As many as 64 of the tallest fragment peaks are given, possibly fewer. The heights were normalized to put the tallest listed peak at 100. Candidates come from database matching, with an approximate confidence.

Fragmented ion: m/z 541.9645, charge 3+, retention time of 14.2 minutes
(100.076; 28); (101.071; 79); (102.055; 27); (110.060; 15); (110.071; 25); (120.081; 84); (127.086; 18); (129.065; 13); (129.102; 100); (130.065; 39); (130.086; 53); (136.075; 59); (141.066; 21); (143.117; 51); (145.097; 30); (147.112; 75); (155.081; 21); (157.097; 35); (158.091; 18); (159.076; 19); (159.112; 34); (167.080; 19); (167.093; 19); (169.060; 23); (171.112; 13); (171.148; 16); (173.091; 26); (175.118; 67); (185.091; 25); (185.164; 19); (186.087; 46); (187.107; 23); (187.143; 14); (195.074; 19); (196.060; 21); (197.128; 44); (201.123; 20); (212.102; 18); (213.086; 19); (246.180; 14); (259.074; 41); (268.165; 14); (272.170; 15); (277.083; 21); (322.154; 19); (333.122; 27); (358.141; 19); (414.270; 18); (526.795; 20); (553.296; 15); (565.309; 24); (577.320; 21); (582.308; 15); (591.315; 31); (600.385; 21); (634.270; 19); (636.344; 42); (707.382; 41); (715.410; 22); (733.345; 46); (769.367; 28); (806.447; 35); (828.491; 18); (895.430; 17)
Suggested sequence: ATGQLGQSH(+57.02)LLSQVK [0.35]
Observed mass: 1622.872 Da
Annotated peaks: 101.071 [immonium Q]; 110.071 [immonium H]; 129.102 [y1-18]; 130.086 [y1-17]; 145.097 [a2]; 147.112 [y1]; 155.081 [b2-18]; 173.091 [b2]; 212.102 [b3-18]; 246.180 [y2]; 577.320 [y10^2+]; 582.308 [b11^2+]

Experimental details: Digested with trypsin. Instrument = Q Exactive HF; fragmentation = HCD.